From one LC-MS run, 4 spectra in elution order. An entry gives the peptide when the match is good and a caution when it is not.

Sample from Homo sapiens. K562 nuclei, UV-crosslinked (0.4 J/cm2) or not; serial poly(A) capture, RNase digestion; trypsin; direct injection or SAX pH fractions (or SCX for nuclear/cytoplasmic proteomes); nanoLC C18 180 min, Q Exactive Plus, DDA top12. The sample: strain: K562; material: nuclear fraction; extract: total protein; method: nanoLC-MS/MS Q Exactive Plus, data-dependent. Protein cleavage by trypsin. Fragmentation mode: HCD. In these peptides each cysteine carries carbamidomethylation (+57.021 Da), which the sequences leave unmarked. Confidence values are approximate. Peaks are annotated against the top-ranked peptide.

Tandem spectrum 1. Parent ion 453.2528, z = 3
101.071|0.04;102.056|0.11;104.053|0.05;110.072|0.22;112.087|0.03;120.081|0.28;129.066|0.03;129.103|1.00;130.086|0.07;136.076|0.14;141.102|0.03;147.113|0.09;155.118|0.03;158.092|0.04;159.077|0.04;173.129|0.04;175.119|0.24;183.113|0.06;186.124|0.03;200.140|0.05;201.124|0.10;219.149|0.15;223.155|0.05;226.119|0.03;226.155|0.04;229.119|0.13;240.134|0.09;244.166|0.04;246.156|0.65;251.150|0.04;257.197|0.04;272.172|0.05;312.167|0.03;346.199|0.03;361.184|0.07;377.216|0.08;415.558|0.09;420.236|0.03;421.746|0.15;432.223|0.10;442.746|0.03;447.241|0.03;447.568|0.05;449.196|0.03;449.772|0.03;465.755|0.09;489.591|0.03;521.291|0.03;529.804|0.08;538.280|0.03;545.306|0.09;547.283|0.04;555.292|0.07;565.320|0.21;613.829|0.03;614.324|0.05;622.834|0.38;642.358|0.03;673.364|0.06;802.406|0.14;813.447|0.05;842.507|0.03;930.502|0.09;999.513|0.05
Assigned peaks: Q immonium (101.071), E immonium (102.056), R-NH3 immonium (112.087), y1-NH3 (158.092), y1 (175.119), internal-AK (200.140), a2 (201.124), b2 (229.119), y2 (246.156), internal-KK (257.197), y3 (361.184), y10(3+) (377.216), y11(3+) (415.558), y4 (432.223), y8(2+) (465.755), y9-NH3(2+) (521.291), y9(2+) (529.804), y5 (545.306), y10(2+) (565.320), y11-H2O(2+) (613.829), y11-NH3(2+) (614.324), y11(2+) (622.834), y6 (673.364), y7 (802.406), b7 (813.447), y8 (930.502)
Proposed sequence: IDAKKEQLADAR (prob. 0.99)

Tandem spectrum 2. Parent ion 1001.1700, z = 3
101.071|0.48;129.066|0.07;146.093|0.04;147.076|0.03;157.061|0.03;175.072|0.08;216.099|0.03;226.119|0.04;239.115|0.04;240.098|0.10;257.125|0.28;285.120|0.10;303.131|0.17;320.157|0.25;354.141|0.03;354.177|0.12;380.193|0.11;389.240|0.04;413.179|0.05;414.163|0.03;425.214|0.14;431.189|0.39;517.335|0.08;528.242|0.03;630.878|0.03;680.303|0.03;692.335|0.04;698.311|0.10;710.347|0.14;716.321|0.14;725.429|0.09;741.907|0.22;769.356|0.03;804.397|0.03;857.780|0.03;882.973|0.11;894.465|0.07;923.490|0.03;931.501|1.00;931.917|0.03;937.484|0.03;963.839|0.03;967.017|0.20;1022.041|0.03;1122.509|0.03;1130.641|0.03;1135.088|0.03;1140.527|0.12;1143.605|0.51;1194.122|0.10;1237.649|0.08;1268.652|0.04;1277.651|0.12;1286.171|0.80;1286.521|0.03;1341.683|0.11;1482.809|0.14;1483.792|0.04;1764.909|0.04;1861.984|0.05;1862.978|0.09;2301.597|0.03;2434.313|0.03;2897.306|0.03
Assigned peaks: Q immonium (101.071), a2 (147.076), b2-H2O (157.061), b2 (175.072), internal-SQ (216.099), internal-QP (226.119), internal-QQ (257.125), b3-H2O (285.120), b3 (303.131), internal-QQP (354.177), internal-PPGQ (380.193), y3 (389.240), b4-H2O (413.179), b4-NH3 (414.163), internal-PQQA (425.214), b4 (431.189), y4 (517.335), b5 (528.242), b7-H2O (698.311), b7 (716.321), y6 (725.429), y13(2+) (741.907), y16(2+) (882.973), y17(2+) (931.501), y18(2+) (967.017), y19-H2O(2+) (1022.041), b11-H2O (1122.509), y21-NH3(2+) (1135.088), b11 (1140.527), y21(2+) (1143.605), y22(2+) (1194.122), y23(2+) (1237.649), y24-NH3(2+) (1277.651), y24(2+) (1286.171), y25-NH3(2+) (1341.683), y13 (1482.809), y17 (1861.984), y17 iso1 (1862.978)
Proposed sequence: SSQQPSTPQQAPPGQPQQGTFVAHKEIK (prob. 0.90)

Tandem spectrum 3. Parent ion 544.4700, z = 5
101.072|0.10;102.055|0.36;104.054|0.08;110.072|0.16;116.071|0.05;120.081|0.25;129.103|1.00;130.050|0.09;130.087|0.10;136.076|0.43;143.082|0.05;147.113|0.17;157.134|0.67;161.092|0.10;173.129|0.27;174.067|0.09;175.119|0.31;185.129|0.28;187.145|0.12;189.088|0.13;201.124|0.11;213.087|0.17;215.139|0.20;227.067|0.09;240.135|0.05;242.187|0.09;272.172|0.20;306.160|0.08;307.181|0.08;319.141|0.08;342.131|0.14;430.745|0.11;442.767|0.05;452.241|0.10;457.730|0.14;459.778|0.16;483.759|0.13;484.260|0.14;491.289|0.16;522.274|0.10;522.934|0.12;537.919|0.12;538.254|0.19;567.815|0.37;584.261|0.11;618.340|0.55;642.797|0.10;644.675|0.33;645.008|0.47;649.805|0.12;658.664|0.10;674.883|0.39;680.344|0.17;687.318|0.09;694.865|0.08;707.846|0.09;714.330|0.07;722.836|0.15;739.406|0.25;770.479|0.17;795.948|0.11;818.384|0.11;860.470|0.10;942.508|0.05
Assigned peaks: E immonium (102.055), a2 (157.134), y1 (175.119), b2 (185.129), internal-PDE (342.131), y8(2+) (459.778), y10(2+) (567.815), internal-PDEIE (584.261), y11(2+) (618.340), y17(3+) (644.675), y17(3+) iso1 (645.008), y12(2+) (674.883), y13(2+) (739.406), y14(2+) (795.948), y15(2+) (860.470)
Proposed sequence: AIEDEGGNPDEIEITSEGNKKTSKR isolated at M+1 (prob. 0.80) or AIEDEGGN(deam)PDEIEITSEGNKKTSKR (prob. 0.10)
The 1 Da shift has two readings: isotope or deamidation.

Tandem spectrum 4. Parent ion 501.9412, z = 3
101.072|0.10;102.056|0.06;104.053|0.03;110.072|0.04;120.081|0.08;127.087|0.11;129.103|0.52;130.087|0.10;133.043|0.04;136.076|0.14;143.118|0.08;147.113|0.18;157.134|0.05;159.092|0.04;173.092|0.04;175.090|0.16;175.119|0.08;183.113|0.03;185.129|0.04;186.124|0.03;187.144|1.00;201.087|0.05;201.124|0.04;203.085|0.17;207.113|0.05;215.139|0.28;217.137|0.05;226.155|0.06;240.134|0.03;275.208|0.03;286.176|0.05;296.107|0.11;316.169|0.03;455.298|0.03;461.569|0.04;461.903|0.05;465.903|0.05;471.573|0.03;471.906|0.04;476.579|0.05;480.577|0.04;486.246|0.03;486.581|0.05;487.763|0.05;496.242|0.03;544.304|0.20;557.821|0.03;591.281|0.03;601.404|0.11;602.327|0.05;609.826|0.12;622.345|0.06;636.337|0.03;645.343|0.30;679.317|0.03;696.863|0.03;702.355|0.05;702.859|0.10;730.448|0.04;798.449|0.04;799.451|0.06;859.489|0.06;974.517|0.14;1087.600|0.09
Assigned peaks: E immonium (102.056), M immonium (104.053), y1-H2O (129.103), y1-NH3 (130.087), y1 (147.113), internal-LA-CO (157.134), internal-AM-CO (175.090), internal-LA (185.129), a2 (187.144), internal-AM (203.085), b2 (215.139), internal-PK (226.155), y2 (275.208), b3 (286.176), internal-LAM (316.169), internal-PKTK (455.298), y8(2+) (487.763), y9(2+) (544.304), y5 (601.404), y10(2+) (609.826), y11-H2O(2+) (636.337), y11(2+) (645.343), y6 (730.448), y7 (859.489), y8 (974.517), y9 (1087.600)
Proposed sequence: TLAMLDEEPKTKK (prob. 0.99)